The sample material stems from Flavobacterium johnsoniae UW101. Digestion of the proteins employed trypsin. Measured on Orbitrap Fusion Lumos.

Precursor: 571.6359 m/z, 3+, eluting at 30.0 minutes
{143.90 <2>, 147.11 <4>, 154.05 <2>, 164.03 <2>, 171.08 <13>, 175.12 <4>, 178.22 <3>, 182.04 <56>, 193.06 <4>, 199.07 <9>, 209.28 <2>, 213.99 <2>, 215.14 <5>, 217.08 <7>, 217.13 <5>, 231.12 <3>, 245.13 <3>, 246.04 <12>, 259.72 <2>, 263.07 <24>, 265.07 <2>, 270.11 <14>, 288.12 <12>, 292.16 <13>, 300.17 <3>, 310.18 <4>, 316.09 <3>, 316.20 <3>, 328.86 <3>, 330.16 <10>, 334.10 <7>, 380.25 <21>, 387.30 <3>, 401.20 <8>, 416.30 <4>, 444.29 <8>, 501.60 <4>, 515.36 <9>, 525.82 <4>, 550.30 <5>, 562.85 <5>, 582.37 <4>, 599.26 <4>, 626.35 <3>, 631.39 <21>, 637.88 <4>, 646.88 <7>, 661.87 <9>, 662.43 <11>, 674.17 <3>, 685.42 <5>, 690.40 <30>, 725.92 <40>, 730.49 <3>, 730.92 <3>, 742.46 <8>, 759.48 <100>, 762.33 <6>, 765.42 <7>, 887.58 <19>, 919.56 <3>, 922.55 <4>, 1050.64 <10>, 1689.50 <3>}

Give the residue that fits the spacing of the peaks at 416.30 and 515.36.
The peaks are 99.06 apart, matching valine (V) with residue mass 99.07.

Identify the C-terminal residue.
K (lysine).

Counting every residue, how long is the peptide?
14 residues in total.

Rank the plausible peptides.
DM(+15.99)ASELYKPFVIRK (high)

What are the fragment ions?
mz,ion
147.11,y1
199.07,b2-CH4SO
217.08,internal-SE
217.13,internal-PF-CO
245.13,internal-PF
263.07,b2
270.11,b3-CH4SO
288.12,internal-ASE
292.16,internal-YK
316.09,b3-H2O
330.16,internal-SEL
334.10,b3
380.25,y6 2+
401.20,internal-ASEL
416.30,y3
444.29,y7 2+
515.36,y4
525.82,y8 2+
550.30,prec-CH4SO 3+
582.37,y9 2+
599.26,b6-CH4SO
637.88,y10-H2O 2+
646.88,y10 2+
662.43,y5
690.40,y11 2+
725.92,y12 2+
742.46,y6-NH3
759.48,y6
762.33,b7-CH4SO
887.58,y7
1050.64,y8

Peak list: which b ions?
b2 and b3.